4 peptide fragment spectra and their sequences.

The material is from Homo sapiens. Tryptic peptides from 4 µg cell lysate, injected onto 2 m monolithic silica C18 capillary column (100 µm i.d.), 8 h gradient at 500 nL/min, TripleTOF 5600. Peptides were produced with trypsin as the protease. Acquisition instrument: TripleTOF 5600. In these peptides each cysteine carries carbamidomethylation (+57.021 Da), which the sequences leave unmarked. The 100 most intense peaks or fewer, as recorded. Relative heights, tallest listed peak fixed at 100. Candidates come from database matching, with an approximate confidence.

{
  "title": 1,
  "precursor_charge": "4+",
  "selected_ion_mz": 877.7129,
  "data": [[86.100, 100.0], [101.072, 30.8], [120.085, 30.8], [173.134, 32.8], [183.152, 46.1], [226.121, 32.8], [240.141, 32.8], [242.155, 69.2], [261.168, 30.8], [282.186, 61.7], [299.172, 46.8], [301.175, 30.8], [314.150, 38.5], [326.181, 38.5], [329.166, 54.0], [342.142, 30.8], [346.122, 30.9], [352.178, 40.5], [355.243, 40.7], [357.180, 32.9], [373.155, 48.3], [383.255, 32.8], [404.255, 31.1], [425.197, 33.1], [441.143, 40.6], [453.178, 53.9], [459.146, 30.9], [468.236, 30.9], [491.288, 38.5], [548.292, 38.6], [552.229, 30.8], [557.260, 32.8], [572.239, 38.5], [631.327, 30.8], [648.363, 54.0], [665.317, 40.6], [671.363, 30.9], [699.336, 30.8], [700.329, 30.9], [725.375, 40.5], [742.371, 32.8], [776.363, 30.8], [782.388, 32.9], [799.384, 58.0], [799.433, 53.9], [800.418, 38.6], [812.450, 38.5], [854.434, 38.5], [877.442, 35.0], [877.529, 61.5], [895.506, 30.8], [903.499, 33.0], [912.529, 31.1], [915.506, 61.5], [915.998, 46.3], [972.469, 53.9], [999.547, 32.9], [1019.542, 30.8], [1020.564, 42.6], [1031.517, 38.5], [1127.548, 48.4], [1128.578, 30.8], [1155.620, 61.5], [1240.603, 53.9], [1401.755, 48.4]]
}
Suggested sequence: LQLVCNALLAQEDPLPLAFFVHDAEIVSSLGK
Assignment confidence: highly likely, 90%
Lower-ranked matches: none close
Peak annotations: 86.100 Imm-L/I, 101.072 Imm-Q, 120.085 Imm-F, 242.155 b2, 355.243 b3, 404.255 y4, 491.288 y5, 648.363 y18^3, 782.388 b7-NH3, 799.433 b7, 903.499 y9, 915.506 y17^2, 1020.564 y19^2, 1155.620 y11, 1401.755 y13

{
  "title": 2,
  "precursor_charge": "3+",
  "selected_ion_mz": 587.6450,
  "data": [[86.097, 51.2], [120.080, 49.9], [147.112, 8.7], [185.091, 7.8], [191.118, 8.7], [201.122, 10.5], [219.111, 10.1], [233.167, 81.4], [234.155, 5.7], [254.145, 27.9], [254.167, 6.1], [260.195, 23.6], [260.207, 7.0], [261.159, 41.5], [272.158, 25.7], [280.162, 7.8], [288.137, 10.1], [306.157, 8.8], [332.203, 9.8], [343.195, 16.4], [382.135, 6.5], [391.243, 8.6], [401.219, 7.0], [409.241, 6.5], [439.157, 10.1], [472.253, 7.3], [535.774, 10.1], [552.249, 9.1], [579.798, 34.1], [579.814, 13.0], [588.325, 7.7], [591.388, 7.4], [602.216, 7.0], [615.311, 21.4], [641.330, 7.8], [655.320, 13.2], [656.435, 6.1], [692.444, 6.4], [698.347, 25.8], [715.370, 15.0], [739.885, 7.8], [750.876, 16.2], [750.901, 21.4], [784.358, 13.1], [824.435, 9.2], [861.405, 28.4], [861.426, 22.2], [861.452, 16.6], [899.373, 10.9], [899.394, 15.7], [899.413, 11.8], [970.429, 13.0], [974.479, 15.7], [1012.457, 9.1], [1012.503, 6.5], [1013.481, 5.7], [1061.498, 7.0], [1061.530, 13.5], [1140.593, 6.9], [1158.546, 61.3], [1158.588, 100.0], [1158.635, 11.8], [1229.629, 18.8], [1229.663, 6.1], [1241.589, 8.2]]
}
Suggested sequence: IFASIAPSIYGHEDIK
Assignment confidence: almost certain, 99%
Lower-ranked matches: none close
Peak annotations: 86.097 Imm-L/I, 120.080 Imm-F, 147.112 y1, 185.091 internal PS, 191.118 internal FA-CO, 201.122 internal SI, 219.111 internal FA, 233.167 a2, 260.195 y2, 261.159 b2, 332.203 b3, 343.195 internal ASIA, 382.135 internal HED, 401.219 b4-H2O, 439.157 internal GHED, 579.798 y10^2, 615.311 y11^2, 641.330 y5, 655.320 internal PSIYGH, 698.347 y6, 715.370 y13^2, 750.901 y14^2, 824.435 y15^2, 861.405 y7, 974.479 y8, 1061.530 y9, 1140.593 y10-H2O, 1158.588 y10, 1229.629 y11

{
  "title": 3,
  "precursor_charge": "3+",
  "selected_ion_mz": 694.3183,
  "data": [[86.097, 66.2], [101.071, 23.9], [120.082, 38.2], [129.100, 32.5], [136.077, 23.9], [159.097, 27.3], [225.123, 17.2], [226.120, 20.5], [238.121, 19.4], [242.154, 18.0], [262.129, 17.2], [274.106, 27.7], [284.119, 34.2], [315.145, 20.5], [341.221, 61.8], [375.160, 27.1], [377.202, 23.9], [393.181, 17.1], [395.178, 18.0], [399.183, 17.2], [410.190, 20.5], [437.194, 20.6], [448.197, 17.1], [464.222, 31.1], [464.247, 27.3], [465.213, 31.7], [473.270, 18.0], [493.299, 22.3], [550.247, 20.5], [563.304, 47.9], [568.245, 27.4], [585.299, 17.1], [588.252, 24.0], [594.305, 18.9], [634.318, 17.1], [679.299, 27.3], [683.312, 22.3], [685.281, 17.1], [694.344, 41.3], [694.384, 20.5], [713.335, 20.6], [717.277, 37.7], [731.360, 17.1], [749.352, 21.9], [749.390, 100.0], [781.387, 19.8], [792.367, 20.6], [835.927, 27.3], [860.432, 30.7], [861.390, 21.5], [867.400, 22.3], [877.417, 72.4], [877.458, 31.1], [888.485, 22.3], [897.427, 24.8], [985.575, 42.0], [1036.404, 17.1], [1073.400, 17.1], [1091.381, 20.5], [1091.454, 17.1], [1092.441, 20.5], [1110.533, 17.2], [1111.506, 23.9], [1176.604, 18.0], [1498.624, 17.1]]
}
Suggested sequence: SGEWQETSGEIQWVSTEK
Assignment confidence: highly likely, 90%
Lower-ranked matches: none close
Peak annotations: 86.097 Imm-L/I, 101.071 Imm-Q, 274.106 b3, 377.202 y3, 464.247 y4, 563.304 y5, 588.252 b5, 717.277 b6, 731.360 y6-H2O, 749.390 y6, 860.432 y7-NH3, 877.458 y7, 1073.400 b10-H2O, 1091.454 b10, 1176.604 y10

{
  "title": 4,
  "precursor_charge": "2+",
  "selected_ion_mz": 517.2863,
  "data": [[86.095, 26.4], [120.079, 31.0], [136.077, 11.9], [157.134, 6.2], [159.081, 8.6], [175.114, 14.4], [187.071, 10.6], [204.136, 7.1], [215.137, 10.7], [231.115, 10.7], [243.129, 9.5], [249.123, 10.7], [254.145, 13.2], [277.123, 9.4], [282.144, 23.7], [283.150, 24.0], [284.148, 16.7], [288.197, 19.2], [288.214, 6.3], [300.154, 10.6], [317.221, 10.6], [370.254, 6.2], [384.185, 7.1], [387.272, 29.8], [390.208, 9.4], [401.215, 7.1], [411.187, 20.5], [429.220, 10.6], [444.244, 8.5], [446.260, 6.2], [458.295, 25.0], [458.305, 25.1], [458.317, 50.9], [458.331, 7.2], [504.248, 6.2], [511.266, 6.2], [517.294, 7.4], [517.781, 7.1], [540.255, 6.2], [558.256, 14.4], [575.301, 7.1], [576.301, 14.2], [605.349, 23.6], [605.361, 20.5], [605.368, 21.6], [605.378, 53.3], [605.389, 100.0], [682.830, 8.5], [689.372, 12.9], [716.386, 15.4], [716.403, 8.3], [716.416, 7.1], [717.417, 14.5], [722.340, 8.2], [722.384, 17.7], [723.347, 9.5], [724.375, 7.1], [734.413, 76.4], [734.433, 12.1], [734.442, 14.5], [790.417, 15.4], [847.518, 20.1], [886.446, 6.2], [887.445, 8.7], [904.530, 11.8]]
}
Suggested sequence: EGLEFAVIR
Assignment confidence: almost certain, 99%
Lower-ranked matches: none close
Peak annotations: 86.095 Imm-L/I, 120.079 Imm-F, 187.071 b2, 282.144 b3-H2O, 300.154 b3, 387.272 y3, 411.187 b4-H2O, 444.244 y8-NH3^2, 458.305 y4, 558.256 b5-H2O, 605.378 y5, 716.403 y6-H2O, 734.413 y6, 847.518 y7, 904.530 y8